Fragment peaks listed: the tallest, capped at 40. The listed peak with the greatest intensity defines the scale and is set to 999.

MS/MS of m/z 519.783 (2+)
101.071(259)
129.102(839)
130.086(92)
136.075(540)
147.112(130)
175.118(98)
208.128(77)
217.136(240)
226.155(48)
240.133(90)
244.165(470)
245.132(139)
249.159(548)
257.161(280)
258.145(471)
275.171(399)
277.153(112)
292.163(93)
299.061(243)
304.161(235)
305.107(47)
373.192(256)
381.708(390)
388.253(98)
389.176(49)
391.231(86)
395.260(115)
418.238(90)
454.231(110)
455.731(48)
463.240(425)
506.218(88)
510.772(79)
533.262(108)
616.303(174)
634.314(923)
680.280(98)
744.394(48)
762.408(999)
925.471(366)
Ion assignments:
- 762.41: y6
- 634.31: y5
- 129.10: y1-H2O
- 249.16: a2
- 136.08: immonium Y
- 463.24: y7^2
- 381.71: y6^2
- 925.47: y7
- 373.19: y6-NH3^2
- 616.30: y5-H2O
- 147.11: y1
- 277.15: b2
- 454.23: y7-H2O^2
- 533.26: y4
- 292.16: int YK
- 130.09: y1-NH3
- 418.24: y3
- 510.77: precursor-H2O^2
- 744.39: y6-H2O
Peptide matches:
  IYKTDRDK, probability 99%
Molecular formula: C45H75N13O15 | Theoretical neutral mass: 1037.5506 Da | Matched intensity: 63% | Cleavages seen: 6 of 7 | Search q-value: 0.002 | Protein's organism: Homo sapiens | Residues whose order the peaks leave open: R6-D7

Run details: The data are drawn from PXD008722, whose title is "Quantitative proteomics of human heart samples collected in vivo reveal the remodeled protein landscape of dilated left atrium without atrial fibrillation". Taxonomy: Homo sapiens. Recorded for this sample: material: right atrium biopsy; clinical group: mitral valve regurgitation; fraction: 4. Digest: trypsin. Precursors were fragmented using HCD; instrument: Q Exactive.